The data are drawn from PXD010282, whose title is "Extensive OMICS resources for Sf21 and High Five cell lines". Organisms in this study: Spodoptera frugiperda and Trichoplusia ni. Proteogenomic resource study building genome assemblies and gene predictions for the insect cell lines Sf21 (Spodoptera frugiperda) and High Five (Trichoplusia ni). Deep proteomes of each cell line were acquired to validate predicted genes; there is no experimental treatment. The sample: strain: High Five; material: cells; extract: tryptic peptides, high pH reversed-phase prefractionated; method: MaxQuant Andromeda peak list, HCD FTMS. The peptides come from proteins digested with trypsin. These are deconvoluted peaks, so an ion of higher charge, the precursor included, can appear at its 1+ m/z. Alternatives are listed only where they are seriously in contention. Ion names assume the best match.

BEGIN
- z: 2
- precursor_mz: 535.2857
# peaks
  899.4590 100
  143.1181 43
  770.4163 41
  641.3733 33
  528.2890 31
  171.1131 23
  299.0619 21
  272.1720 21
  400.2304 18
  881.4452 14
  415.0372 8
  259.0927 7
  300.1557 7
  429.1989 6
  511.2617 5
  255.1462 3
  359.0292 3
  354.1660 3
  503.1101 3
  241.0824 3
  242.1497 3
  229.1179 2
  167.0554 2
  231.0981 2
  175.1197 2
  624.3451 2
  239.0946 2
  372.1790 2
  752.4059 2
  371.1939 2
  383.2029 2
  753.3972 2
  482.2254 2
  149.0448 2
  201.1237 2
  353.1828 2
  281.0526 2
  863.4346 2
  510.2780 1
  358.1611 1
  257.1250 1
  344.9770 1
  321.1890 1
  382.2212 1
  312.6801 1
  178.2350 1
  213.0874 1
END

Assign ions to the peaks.
y1 +R = 175.1197; y2 +P = 272.1720; y3 +Q = 400.2304; y4 +Q = 528.2890; y5 +L = 641.3733; y5²⁺ = 321.1890; y6 +E = 770.4163; y7 +E = 899.4590; b2 +AV = 171.1131; b3 +E = 300.1557; b4 +E = 429.1989; y2-NH3 = 255.1462; y3-H2O = 382.2212; y3-NH3 = 383.2029; y4-H2O = 510.2780; y4-NH3 = 511.2617; y5-NH3 = 624.3451; y5-NH3²⁺ = 312.6801; y6-H2O = 752.4059; y6-NH3 = 753.3972; y7-H2O = 881.4452; a2 = 143.1181; internal-VE-CO = 201.1237; internal-VE = 229.1179; internal-EE-CO = 231.0981; internal-EE-H2O = 241.0824; internal-LQ = 242.1497; internal-QQ = 257.1250; internal-EE = 259.0927; internal-ELQ-H2O = 353.1828; internal-EEL-H2O = 354.1660; internal-VEE = 358.1611; internal-ELQ = 371.1939; internal-EEL = 372.1790

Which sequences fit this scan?
AVEELQQPR [99%]

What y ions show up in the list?
y1, y2, y3, y4, y5, y6 and y7.

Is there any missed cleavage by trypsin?
No.

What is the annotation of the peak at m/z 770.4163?
m/z 770.4163 = y6; the last 6 residues (ELQQPR), charge 1+.